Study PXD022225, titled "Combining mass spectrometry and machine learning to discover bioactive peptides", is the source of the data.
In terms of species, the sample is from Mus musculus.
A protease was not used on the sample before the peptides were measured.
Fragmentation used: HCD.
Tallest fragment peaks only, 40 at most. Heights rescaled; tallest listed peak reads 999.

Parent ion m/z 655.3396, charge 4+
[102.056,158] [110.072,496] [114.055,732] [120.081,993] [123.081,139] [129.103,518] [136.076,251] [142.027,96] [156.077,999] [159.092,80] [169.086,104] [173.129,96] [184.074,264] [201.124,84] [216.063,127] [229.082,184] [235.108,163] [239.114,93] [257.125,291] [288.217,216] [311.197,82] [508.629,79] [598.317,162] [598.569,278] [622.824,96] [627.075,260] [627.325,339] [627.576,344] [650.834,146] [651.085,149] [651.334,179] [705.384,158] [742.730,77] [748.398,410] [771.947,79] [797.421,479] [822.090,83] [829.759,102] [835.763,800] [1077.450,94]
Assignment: [+42.0106]-ADFEDRVSDEEKVRIAAKFITH, good
PTMs: acetylation on the N-terminus | Chemical formula: C115H180N32O38 | Explained intensity: 74% | Backbone bonds with an ion: 7 of 21 | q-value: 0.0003 | From protein: F-actin-capping protein subunit alpha-1 (Capza1, P47753) | Organism: Mus musculus | Residues the ladder does not order: D5-D9, E10-I20
Annotated peaks:
- 102.056: immonium E
- 110.072: immonium H
- 114.055: b1
- 120.081: immonium F
- 156.077: y1
- 229.082: b2
- 239.114: y2-H2O
- 257.125: y2
- 598.317: y20^4+
- 598.569: y20^4+ isotope
- 627.075: y21^4+
- 627.325: y21^4+ isotope
- 627.576: y21^4+ 2nd isotope
- 650.834: prec-H2O^4+
- 651.085: prec-NH3^4+
- 651.334: prec-NH3^4+ isotope
- 705.384: y18^3+
- 748.398: y19^3+
- 797.421: y20^3+
- 835.763: y21^3+
- 1077.450: b9